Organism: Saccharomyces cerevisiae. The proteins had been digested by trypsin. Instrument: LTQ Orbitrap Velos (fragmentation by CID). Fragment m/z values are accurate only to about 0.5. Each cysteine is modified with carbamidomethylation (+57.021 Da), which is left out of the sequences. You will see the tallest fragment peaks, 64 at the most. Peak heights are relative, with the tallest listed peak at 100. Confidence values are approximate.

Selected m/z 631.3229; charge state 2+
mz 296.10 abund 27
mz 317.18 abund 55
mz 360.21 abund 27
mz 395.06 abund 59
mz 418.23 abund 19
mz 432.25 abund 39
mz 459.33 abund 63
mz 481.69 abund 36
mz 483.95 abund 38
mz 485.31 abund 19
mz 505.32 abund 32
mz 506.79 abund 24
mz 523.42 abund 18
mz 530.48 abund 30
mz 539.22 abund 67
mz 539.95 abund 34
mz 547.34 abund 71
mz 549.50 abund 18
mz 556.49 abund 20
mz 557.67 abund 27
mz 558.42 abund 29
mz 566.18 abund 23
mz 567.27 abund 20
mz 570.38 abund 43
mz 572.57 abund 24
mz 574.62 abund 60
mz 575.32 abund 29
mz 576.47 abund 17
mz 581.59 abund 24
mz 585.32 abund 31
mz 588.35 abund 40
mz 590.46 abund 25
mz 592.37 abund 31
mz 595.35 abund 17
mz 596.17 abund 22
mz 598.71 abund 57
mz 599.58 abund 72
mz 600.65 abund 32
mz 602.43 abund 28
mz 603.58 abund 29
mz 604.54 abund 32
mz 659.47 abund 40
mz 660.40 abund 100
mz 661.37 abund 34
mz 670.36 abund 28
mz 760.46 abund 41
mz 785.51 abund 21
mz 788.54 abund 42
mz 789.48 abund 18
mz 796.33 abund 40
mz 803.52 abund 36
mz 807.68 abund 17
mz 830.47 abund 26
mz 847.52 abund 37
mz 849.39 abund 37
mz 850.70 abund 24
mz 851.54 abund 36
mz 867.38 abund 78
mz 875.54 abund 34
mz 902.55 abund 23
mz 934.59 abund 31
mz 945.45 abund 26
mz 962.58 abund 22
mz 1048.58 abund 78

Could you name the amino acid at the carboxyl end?
R (arginine).

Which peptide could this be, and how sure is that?
LADSSKLDDAAR, confident

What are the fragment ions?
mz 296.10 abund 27 ?
mz 317.18 abund 55 y3
mz 360.21 abund 27 ?
mz 395.06 abund 59 y7²⁺
mz 418.23 abund 19 ?
mz 432.25 abund 39 y4
mz 459.33 abund 63 ?
mz 481.69 abund 36 ?
mz 483.95 abund 38 ?
mz 485.31 abund 19 ?
mz 505.32 abund 32 ?
mz 506.79 abund 24 ?
mz 523.42 abund 18 ?
mz 530.48 abund 30 ?
mz 539.22 abund 67 y10²⁺
mz 539.95 abund 34 ?
mz 547.34 abund 71 y5
mz 549.50 abund 18 ?
mz 556.49 abund 20 ?
mz 557.67 abund 27 ?
mz 558.42 abund 29 ?
mz 566.18 abund 23 ?
mz 567.27 abund 20 ?
mz 570.38 abund 43 ?
mz 572.57 abund 24 ?
mz 574.62 abund 60 ?
mz 575.32 abund 29 ?
mz 576.47 abund 17 ?
mz 581.59 abund 24 ?
mz 585.32 abund 31 ?
mz 588.35 abund 40 ?
mz 590.46 abund 25 ?
mz 592.37 abund 31 ?
mz 595.35 abund 17 ?
mz 596.17 abund 22 ?
mz 598.71 abund 57 ?
mz 599.58 abund 72 ?
mz 600.65 abund 32 ?
mz 602.43 abund 28 b6
mz 603.58 abund 29 ?
mz 604.54 abund 32 ?
mz 659.47 abund 40 ?
mz 660.40 abund 100 y6
mz 661.37 abund 34 y6+i
mz 670.36 abund 28 ?
mz 760.46 abund 41 ?
mz 785.51 abund 21 ?
mz 788.54 abund 42 y7
mz 789.48 abund 18 y7+i
mz 796.33 abund 40 ?
mz 803.52 abund 36 ?
mz 807.68 abund 17 ?
mz 830.47 abund 26 b8
mz 847.52 abund 37 ?
mz 849.39 abund 37 ?
mz 850.70 abund 24 ?
mz 851.54 abund 36 ?
mz 867.38 abund 78 ?
mz 875.54 abund 34 y8
mz 902.55 abund 23 ?
mz 934.59 abund 31 ?
mz 945.45 abund 26 b9
mz 962.58 abund 22 y9
mz 1048.58 abund 78 ?

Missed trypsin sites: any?
1: after K6.